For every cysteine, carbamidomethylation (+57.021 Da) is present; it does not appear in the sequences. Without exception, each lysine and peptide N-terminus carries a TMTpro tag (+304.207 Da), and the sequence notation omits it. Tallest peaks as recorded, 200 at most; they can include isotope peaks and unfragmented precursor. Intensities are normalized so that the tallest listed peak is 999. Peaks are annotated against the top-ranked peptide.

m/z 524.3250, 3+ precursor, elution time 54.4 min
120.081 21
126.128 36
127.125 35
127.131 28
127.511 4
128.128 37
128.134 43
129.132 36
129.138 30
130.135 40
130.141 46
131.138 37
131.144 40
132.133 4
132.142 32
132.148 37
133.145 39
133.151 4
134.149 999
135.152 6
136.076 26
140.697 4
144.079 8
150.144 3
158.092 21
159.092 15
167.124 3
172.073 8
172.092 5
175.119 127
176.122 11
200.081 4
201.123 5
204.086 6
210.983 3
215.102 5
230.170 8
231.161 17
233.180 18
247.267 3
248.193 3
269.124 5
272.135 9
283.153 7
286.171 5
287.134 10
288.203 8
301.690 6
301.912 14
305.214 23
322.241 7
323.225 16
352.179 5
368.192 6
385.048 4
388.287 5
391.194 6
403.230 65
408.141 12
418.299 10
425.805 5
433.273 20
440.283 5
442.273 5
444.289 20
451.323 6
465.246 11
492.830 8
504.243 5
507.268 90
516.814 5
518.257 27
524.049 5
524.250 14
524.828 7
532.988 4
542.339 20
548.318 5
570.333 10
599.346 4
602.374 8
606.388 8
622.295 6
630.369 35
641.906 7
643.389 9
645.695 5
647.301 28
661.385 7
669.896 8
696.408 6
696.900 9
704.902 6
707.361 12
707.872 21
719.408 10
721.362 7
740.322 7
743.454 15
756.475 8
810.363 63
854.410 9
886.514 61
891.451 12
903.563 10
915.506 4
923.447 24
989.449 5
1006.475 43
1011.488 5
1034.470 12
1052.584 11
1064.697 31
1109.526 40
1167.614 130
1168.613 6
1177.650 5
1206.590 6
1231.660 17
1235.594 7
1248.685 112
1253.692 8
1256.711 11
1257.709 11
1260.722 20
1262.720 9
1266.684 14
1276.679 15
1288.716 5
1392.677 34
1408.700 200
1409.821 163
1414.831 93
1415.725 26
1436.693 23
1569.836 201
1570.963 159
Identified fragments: 175.119 y1+ +R; 507.268 y4+ +FAN; 622.295 y5+ +D; 721.362 y6+ +V; 418.299 b1+ +I; 425.805 b2++ +K; 1064.697 b4+ +VD; 606.388 b5++ +F; 641.906 b6++ +A; 158.092 y1-NH3+; 272.135 y2-NH3+; 172.092 y3-NH3++; 352.179 y6-H2O++; 1570.963 p+; 120.081 immonium F; 305.214 tag ion; 126.128 reporter; 127.125 reporter; 127.131 reporter; 128.128 reporter; 128.134 reporter; 129.132 reporter; 129.138 reporter; 130.135 reporter; 130.141 reporter; 131.138 reporter; 131.144 reporter; 132.142 reporter; 132.148 reporter; 133.145 reporter; 133.151 reporter; 134.149 reporter; 135.152 reporter; 176.122 y1+ iso1
Ranked matches: {"IKVDFANR": "90%"}
Modified residues: only the fixed ones; Formula: C59[13C]14H121N15[15N]4O18; Monoisotopic mass: 1569.9488 Da; Bonds covered: 7 of 7; Neutral mass: 1569.953 Da; Residues the ladder does not order: none

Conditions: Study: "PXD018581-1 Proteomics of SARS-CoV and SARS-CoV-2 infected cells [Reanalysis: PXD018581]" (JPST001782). Samples were multiplexed with TMT labelling, so each run holds several conditions. H1299 cells infected with SARS-CoV or SARS-CoV-2 or uninfected; TMT-labelled proteome and phosphopeptide-enriched samples analysed on a Q Exactive HF-X; reanalysed with MaxQuant. Recorded for this sample: organism: Homo sapiens; strain: H1299; material: cells. Protease used: trypsin. The instrument used was Q Exactive HF-X.